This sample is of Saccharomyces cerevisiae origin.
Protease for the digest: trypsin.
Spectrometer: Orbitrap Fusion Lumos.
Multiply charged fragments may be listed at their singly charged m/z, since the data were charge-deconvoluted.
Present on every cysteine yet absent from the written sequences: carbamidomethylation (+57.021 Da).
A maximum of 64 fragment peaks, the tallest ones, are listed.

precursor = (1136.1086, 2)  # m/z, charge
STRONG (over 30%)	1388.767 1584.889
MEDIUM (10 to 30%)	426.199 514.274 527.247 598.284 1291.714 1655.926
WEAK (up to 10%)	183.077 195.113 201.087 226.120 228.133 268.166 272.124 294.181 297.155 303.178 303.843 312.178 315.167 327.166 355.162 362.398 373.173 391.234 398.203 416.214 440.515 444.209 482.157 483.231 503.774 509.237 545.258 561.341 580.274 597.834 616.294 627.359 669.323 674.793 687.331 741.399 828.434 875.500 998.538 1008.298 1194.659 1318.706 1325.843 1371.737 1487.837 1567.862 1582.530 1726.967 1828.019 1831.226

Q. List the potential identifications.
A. [Acetyl]-SAATATAAPVPPPVGISNLPNQR
Match confidence: 99%

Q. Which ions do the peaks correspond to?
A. 303.178: y(2) | 514.274: y(4) | 627.359: y(5) | 741.399: y(6) | 828.434: y(7) | 998.538: y(9) | 1194.659: y(11) | 597.834: y(11)++ | 1291.714: y(12) | 1388.767: y(13) | 1487.837: y(14) | 1584.889: y(15) | 1655.926: y(16) | 1726.967: y(17) | 1828.019: y(18) | 201.087: b(2) | 272.124: b(3) | 373.173: b(4) | 444.209: b(5) | 545.258: b(6) | 616.294: b(7) | 687.331: b(8) | 1371.737: y(13)-NH3 | 1567.862: y(15)-NH3 | 183.077: b(2)-H2O | 355.162: b(4)-H2O | 426.199: b(5)-H2O | 527.247: b(6)-H2O | 598.284: b(7)-H2O | 669.323: b(8)-H2O | 416.214: a(5) | 195.113: int. PP | 228.133: int. NL | 268.166: int. APV | 294.181: int. PVP | 297.155: int. ISN-H2O | 315.167: int. ISN | 391.234: int. PVPP | 561.341: int. PPPVGI

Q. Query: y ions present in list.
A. y2, y4, y5, y6, y7, y9, y11, y12, y13, y14, y15, y16, y17 and y18.

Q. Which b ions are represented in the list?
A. b2, b3, b4, b5, b6, b7 and b8.